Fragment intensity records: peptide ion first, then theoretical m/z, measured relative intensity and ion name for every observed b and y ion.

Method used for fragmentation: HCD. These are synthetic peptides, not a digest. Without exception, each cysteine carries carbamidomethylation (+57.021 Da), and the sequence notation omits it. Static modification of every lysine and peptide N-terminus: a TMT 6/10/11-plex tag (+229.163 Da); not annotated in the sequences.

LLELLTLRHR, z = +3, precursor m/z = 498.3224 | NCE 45
```text
175.119 = 849 [y1],
312.178 = 180 [y2],
343.254 = 509 [b1],
454.793 = 50 [y7++],
456.338 = 559 [b2],
575.856 = 30 [y9++],
585.381 = 999 [b3],
682.411 = 40 [y5],
698.465 = 280 [b4],
795.495 = 40 [y6],
811.549 = 100 [b5],
912.597 = 30 [b6]
```

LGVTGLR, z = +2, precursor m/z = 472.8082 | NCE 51
```text
175.119 = 949 [y1],
288.203 = 50 [y2],
343.254 = 300 [b1],
345.224 = 80 [y3],
400.276 = 999 [b2],
446.272 = 70 [y4],
499.344 = 360 [b3],
545.341 = 20 [y5],
600.392 = 160 [b4],
602.362 = 80 [y6],
657.413 = 100 [b5]
```

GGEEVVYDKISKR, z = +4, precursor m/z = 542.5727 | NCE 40
```text
175.119 = 999 [y1],
266.692 = 65 [y2++],
287.192 = 87 [b1],
310.208 = 43 [y3++],
344.213 = 65 [b2],
363.922 = 912 [y5+++],
366.750 = 22 [y4++],
402.264 = 43 [y6+++],
473.256 = 369 [b3],
489.641 = 43 [y8+++],
522.664 = 130 [y9+++],
545.379 = 195 [y5++],
565.678 = 43 [y10+++],
602.298 = 803 [b4],
602.893 = 87 [y6++],
627.700 = 65 [y12+++],
665.057 = 152 [b12+++],
684.424 = 391 [y7++],
701.367 = 413 [b5],
718.395 = 43 [b9++],
733.958 = 239 [y8++],
800.435 = 130 [b6],
848.014 = 22 [y10++],
912.535 = 43 [y11++],
1078.525 = 130 [b8]
```

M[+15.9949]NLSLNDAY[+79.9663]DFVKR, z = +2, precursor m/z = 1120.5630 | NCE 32
```text
175.119 = 509 [y1],
377.206 = 210 [b1],
491.249 = 170 [b2],
532.377 = 190 [y2],
604.333 = 270 [b3],
631.445 = 70 [y3],
691.365 = 130 [b4],
778.514 = 999 [y4],
804.449 = 120 [b5],
893.541 = 100 [y5],
918.492 = 80 [b6],
932.464 = 130 [y13++],
1033.519 = 410 [b7],
1104.556 = 90 [b8],
1136.570 = 60 [y6],
1207.607 = 529 [y7],
1322.634 = 90 [y8],
1436.677 = 130 [y9],
1462.612 = 100 [b10],
1549.761 = 60 [y10],
1636.793 = 120 [y11]
```

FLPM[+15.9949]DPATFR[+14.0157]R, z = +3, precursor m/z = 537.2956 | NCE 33
```text
175.119 = 30 [y1],
377.239 = 30 [b1],
381.224 = 999 [y6++],
490.323 = 90 [b2],
849.438 = 50 [b5]
```

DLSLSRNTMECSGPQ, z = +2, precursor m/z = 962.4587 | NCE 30
```text
147.076 = 200 [y1],
244.129 = 999 [y2],
301.151 = 350 [y3],
345.197 = 619 [b1],
388.183 = 130 [y4],
458.281 = 150 [b2],
508.290 = 40 [b7++],
545.313 = 160 [b3],
548.213 = 110 [y5],
558.814 = 30 [b8++],
624.334 = 60 [b9++],
658.397 = 110 [b4],
677.256 = 30 [y6],
688.856 = 330 [b10++],
745.429 = 90 [b5],
768.871 = 140 [b11++],
808.296 = 10 [y7],
812.387 = 250 [b12++],
840.898 = 569 [b13++],
901.530 = 40 [b6],
1015.573 = 30 [b7],
1116.621 = 40 [b8],
1179.488 = 30 [y10],
1247.661 = 40 [b9],
1266.520 = 70 [y11],
1376.704 = 90 [b10],
1379.604 = 50 [y12],
1466.636 = 80 [y13],
1536.735 = 30 [b11],
1579.720 = 150 [y14],
1623.767 = 50 [b12],
1680.788 = 120 [b13]
```